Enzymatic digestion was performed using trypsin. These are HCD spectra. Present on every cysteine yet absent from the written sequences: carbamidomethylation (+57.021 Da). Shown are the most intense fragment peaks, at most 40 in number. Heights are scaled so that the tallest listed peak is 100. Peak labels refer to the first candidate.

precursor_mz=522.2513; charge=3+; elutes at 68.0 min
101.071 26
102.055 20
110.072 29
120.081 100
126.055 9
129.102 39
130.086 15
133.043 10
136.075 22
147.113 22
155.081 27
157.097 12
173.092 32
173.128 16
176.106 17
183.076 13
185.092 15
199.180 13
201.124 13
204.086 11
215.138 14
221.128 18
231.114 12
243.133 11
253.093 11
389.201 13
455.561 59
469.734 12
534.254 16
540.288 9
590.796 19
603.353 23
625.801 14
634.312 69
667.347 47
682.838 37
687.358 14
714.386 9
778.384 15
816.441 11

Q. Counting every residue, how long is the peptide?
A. Its length is 13 residues.

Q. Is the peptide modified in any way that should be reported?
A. The answer is no.

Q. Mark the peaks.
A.
120.08: immonium F
634.31: y10²⁺
455.56: y11³⁺
682.84: y11²⁺
173.09: a2
110.07: immonium H
102.06: a1
590.80: y9²⁺
534.25: y8²⁺
173.13: SI-CO internal
185.09: PS internal
625.80: y10-NH3²⁺
687.36: y5
215.14: IE-CO internal
183.08: b2-H2O
201.12: SI internal
469.73: y7²⁺
157.10: PS-CO internal
243.13: IE internal
540.29: y4

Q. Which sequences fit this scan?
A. EAPSIENHFRVHE - 99%